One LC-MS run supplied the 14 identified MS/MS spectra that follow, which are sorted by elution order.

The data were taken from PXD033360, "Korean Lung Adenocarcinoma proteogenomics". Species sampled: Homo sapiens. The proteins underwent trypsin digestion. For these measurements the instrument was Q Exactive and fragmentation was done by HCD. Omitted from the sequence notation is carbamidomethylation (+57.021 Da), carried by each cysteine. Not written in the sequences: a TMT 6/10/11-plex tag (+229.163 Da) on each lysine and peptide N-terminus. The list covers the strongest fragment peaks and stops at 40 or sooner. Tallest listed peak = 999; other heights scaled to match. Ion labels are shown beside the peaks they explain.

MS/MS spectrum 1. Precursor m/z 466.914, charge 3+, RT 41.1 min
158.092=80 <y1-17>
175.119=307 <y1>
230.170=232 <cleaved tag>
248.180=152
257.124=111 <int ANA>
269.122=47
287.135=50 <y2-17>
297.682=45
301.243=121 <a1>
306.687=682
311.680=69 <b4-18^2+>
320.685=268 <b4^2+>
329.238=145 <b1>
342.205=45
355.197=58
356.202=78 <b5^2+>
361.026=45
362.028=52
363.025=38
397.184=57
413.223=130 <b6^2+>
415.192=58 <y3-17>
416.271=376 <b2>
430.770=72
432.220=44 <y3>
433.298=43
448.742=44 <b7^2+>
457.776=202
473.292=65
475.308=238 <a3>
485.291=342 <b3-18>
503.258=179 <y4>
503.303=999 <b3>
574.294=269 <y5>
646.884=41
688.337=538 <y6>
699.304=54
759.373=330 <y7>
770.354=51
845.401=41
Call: VSSHANAAQER, 99%
Modified residues: only the fixed ones
Theoretical neutral mass: 1397.7214 Da
Intensity explained: 74%
Protein: Caveolae-associated protein 3 (CAVIN3, Q969G5)
Residues: 88-98

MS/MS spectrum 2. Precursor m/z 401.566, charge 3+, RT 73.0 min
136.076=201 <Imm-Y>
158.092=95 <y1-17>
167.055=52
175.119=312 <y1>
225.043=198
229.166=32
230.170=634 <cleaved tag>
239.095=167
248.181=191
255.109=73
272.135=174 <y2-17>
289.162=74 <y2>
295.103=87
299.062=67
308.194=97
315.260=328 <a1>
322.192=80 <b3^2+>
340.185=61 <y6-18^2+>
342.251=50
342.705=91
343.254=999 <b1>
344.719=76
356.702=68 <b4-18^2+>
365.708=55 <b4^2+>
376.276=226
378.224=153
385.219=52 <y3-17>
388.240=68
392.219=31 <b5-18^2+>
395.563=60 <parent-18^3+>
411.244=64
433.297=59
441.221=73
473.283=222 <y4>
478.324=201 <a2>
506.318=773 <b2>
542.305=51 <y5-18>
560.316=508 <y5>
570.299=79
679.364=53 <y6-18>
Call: LYHSALNR, 99%
Modified residues: only the fixed ones
Theoretical neutral mass: 1201.6770 Da
Intensity explained: 73%
Protein: Cilia- and flagella-associated protein 97 (CFAP97, Q9P2B7)
Residues: 421-428

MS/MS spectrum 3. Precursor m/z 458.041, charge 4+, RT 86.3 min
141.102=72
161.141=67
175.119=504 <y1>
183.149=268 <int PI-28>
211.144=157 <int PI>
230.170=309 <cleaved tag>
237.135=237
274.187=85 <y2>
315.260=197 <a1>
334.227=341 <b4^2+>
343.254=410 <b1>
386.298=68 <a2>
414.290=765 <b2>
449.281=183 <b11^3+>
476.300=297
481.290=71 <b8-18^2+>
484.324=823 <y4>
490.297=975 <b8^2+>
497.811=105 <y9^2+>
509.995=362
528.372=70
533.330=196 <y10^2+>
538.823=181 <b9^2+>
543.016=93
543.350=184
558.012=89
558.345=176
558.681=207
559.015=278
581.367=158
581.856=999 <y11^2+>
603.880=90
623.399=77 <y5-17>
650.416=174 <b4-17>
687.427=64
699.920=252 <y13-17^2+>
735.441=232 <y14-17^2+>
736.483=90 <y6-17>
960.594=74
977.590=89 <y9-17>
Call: IAPRPASGPIRPIVR, 99%
Modified residues: only the fixed ones
Theoretical neutral mass: 1828.1362 Da
Intensity explained: 75%
Protein: Large ribosomal subunit protein eL13 (RPL13, P26373)
Residues: 46-60

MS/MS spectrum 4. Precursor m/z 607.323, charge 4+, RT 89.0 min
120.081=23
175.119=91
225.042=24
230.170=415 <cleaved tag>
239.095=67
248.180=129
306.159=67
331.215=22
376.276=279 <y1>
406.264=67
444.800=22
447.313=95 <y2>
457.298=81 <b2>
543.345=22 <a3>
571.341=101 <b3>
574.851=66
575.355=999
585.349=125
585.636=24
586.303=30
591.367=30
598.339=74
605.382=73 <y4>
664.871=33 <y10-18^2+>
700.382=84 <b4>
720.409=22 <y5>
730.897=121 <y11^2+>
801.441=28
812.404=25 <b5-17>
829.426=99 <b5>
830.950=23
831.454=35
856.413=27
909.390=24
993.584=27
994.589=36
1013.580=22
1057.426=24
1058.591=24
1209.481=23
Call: LNNEEHNELREVDGTAK, 99%
Modified residues: only the fixed ones
Theoretical neutral mass: 2425.2603 Da
Intensity explained: 40%
Protein: Receptor-interacting serine/threonine-protein kinase 1 (RIPK1, Q13546)
Residues: 168-184

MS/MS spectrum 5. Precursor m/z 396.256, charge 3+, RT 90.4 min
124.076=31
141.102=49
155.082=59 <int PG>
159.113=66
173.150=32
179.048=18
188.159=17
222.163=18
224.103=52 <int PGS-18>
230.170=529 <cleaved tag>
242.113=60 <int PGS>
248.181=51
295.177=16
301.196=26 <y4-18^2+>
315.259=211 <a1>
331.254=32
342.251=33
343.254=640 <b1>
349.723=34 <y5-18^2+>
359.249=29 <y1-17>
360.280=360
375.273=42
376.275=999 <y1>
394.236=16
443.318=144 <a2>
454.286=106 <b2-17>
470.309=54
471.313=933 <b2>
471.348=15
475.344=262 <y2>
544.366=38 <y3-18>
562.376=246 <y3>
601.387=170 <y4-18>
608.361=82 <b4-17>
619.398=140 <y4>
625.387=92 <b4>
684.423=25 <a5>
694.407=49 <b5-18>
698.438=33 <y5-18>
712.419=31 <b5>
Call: LQPGSVK, 99%
Modified residues: only the fixed ones
Theoretical neutral mass: 1185.7487 Da
Intensity explained: 85%

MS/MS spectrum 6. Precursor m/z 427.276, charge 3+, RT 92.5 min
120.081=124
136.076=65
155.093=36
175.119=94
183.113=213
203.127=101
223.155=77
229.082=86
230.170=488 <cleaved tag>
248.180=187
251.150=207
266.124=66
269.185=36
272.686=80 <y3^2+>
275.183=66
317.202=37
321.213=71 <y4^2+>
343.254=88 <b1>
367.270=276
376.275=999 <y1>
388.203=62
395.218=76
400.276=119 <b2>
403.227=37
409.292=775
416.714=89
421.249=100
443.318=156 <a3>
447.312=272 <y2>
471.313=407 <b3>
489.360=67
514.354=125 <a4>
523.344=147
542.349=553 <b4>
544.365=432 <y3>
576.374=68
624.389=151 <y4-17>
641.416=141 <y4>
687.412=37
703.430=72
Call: LGAAPPPAK, 99%
Modified residues: only the fixed ones
Theoretical neutral mass: 1278.8066 Da
Intensity explained: 56%
Protein: Vacuolar protein sorting-associated protein 18 homolog (VPS18, Q9P253)
Residues: 902-910

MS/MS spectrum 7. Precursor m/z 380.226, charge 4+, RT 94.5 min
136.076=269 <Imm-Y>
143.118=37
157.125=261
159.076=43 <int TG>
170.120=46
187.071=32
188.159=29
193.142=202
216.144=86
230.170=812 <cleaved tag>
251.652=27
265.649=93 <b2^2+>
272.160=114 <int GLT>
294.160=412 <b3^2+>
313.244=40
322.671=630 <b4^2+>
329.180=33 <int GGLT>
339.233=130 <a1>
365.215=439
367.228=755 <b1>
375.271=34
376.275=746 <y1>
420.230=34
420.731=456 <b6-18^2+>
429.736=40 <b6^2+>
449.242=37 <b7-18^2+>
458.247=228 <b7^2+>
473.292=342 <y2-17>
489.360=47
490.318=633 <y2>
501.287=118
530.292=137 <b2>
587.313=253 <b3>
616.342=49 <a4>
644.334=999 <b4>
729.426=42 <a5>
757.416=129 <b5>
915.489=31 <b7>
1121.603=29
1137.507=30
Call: HYGGLTGLNK, 99%
Modified residues: only the fixed ones
Theoretical neutral mass: 1516.8768 Da
Intensity explained: 83%

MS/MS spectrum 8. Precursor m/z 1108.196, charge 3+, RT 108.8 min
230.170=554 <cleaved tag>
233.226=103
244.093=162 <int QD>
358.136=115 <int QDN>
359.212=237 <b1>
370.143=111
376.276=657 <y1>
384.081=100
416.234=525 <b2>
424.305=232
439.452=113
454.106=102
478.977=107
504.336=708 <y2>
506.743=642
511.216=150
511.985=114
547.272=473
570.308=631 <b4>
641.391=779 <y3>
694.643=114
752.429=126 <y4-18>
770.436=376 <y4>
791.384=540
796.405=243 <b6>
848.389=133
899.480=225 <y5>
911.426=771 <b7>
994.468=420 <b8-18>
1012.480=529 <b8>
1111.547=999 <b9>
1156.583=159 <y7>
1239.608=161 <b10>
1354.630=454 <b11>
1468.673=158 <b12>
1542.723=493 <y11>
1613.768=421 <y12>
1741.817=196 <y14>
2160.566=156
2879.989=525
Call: EGPGPEDTVQDNLGAAGAEEEQEEHQK, 99%
Modified residues: only the fixed ones
Theoretical neutral mass: 3321.5639 Da
Intensity explained: 73%
Protein: Lymphocyte-specific protein 1 (LSP1, P33241)
Residues: 143-169

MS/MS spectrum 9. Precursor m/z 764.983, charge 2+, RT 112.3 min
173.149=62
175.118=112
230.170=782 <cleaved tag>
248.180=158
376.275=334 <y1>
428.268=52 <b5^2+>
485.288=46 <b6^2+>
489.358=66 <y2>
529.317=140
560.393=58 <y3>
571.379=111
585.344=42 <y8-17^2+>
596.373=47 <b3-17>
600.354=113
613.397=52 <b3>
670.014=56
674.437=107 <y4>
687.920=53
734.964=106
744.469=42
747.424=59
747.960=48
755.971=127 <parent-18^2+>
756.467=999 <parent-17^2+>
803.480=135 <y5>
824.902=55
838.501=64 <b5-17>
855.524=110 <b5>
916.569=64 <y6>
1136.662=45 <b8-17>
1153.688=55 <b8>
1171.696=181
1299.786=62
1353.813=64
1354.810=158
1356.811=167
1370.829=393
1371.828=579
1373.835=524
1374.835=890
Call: LNRIENALK, 99%
Modified residues: only the fixed ones
Theoretical neutral mass: 1527.9503 Da
Intensity explained: 44%
Protein: Signal recognition particle subunit SRP72 (SRP72, O76094)
Residues: 91-99

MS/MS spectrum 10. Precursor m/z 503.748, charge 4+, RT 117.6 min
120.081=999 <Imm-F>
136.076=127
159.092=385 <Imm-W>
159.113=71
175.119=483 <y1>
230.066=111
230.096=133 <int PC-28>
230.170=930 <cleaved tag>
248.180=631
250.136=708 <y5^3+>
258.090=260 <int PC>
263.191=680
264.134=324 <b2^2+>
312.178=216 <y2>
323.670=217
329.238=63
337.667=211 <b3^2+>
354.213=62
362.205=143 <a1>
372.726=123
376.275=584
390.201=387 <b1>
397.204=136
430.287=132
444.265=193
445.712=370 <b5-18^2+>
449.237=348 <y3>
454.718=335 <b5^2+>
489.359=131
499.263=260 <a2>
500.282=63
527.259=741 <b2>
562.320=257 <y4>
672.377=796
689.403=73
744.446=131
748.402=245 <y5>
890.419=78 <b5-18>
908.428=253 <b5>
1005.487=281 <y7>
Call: CHFFSVPCWLHHR, 99%
Modified residues: only the fixed ones
Theoretical neutral mass: 2010.9661 Da
Intensity explained: 66%
Protein: Napsin-A (NAPSA, O96009)
Residues: 109-121

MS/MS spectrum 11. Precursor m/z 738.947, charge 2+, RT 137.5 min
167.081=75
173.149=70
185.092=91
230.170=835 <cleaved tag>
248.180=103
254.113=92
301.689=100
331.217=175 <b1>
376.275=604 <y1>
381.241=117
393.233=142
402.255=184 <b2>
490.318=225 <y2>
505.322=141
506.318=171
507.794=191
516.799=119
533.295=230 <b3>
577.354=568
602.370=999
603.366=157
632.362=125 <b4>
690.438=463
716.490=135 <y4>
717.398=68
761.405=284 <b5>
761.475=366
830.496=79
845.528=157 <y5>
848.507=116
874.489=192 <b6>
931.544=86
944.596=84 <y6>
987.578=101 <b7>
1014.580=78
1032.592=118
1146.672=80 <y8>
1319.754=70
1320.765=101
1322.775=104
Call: TAMVELINK, 99%
Modified residues: only the fixed ones
Theoretical neutral mass: 1475.8787 Da
Intensity explained: 42%
Protein: Conserved oligomeric Golgi complex subunit 2 (COG2, Q14746)
Residues: 58-66

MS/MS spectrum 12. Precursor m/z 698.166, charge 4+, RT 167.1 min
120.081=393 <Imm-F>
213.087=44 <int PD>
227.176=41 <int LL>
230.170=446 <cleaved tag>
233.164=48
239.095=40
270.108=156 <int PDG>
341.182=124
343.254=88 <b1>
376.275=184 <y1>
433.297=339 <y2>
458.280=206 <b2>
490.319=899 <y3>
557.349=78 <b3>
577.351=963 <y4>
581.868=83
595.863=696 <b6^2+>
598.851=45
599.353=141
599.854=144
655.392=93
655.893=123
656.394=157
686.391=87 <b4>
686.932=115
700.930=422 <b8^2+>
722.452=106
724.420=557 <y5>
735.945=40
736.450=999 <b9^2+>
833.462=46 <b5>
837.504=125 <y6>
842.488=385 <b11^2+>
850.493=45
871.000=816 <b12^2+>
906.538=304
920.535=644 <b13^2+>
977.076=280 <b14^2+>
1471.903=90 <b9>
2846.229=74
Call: LDVEFKPLAPDGVLLFSGGK, 99%
Modified residues: only the fixed ones
Theoretical neutral mass: 2788.6347 Da
Intensity explained: 84%
Protein: Basement membrane-specific heparan sulfate proteoglycan core protein (HSPG2, P98160)
Residues: 3953-3972

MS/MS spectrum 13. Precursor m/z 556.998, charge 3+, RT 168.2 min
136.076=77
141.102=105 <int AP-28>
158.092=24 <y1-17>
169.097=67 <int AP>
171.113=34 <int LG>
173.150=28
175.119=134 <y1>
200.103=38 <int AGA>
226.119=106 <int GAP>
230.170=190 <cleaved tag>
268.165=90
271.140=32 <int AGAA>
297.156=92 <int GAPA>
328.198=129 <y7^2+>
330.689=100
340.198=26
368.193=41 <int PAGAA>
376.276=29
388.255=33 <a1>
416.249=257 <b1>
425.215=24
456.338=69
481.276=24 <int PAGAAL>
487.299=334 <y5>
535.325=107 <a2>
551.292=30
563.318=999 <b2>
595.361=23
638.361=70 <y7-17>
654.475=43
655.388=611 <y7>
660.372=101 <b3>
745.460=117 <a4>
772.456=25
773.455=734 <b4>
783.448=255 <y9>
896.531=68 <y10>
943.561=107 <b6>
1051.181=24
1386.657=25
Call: WFPLLGAPAGAALR, 99%
Modified residues: only the fixed ones
Theoretical neutral mass: 1667.9714 Da
Intensity explained: 89%
Protein: RAS protein activator like-3 (RASAL3, Q86YV0)
Residues: 403-416

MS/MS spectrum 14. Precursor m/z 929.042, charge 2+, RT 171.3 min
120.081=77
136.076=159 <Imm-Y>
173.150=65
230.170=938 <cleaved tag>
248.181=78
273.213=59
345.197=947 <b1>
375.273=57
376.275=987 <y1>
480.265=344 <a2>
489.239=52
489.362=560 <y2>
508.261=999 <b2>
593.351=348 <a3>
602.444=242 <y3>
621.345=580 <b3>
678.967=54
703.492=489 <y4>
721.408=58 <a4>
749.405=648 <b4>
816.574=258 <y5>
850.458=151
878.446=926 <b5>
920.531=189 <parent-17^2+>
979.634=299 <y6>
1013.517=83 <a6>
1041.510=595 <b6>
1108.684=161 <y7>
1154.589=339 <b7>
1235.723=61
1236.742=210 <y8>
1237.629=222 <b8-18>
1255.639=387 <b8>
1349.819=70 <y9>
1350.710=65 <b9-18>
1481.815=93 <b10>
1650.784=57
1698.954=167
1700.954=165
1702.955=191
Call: DYIQEYLTLLK, 99%
Modified residues: only the fixed ones
Theoretical neutral mass: 1856.0701 Da
Intensity explained: 90%
Protein: E3 ubiquitin-protein ligase RNF213 (RNF213, Q63HN8)
Residues: 4148-4158